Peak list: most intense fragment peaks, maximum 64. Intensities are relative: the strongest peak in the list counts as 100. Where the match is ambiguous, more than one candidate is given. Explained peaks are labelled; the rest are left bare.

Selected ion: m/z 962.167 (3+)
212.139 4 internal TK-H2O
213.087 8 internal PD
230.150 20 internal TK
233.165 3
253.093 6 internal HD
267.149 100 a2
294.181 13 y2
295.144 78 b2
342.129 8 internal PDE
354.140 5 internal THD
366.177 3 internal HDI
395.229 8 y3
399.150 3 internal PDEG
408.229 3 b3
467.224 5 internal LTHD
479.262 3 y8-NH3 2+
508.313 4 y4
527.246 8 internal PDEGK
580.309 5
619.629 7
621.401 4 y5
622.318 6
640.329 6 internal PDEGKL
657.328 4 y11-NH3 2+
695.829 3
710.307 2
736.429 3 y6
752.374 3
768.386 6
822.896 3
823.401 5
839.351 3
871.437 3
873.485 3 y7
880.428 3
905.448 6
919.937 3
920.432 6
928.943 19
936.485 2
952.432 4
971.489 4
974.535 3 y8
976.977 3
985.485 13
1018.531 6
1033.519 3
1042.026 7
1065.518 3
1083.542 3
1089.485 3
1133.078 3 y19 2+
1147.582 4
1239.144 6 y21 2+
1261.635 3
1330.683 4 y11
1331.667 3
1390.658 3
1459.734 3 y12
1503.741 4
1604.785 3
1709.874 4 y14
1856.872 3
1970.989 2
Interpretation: FFLPDEGKLQHLENELTHDIITKF - secure, 99%
Modifications: none
Molecular formula: C134H202N32O39
Theoretical neutral mass: 2883.4807 Da
Explained intensity: 66%
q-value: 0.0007
From protein: Alpha-1-antitrypsin (SERPINA1, P01009)

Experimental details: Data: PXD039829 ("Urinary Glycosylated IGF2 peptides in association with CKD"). Organism(s): Homo sapiens. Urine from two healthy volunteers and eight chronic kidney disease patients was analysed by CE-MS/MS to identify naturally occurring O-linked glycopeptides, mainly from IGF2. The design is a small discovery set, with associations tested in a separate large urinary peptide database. Sample conditions: material: urine; method: CE-MS/MS, Orbitrap Velos, positive mode, HCD. Digestion: none; peptides measured without protease treatment.